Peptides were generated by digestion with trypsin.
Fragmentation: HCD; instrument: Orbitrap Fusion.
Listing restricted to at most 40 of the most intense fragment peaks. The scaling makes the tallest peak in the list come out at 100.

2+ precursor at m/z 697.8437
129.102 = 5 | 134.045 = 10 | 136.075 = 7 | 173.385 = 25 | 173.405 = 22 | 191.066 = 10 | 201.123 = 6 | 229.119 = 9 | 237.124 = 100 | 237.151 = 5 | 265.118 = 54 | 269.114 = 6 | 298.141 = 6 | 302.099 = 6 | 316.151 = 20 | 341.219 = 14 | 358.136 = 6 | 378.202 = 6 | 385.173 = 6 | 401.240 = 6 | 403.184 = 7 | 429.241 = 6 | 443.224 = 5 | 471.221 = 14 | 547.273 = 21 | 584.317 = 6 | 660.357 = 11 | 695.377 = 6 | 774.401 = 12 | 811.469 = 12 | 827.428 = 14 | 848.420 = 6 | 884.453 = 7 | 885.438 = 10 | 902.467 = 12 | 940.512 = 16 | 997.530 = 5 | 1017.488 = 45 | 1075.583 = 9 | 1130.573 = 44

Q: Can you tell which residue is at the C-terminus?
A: Aspartate [D].

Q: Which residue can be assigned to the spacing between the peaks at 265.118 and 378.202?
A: The interval measures 113.084 and matches leucine or isoleucine (L/I), residue mass 113.084.

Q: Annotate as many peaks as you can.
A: 237.124 = a2, 265.118 = b2, 1017.488 = y9, 1130.573 = y10, 547.273 = y5, 471.221 = internal IDQN, 902.467 = y8, 774.401 = y7, 660.357 = y6, 885.438 = y8-NH3, 134.045 = y1, 191.066 = y2, 1075.583 = b9, 229.119 = internal ID, 136.075 = imm(Y), 884.453 = y8-H2O, 848.420 = b7, 358.136 = internal DQN, 201.123 = internal ID-CO, 378.202 = b3, 302.099 = y3-H2O, 443.224 = y8-NH3^2

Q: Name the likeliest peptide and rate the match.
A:
1) TYIDQNLKVEGD, confident

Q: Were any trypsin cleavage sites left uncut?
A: 1 missed: after K8.

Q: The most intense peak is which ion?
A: That's a2 at m/z 237.124, in other words the first 2 residues (TY), charge 1+, minus CO.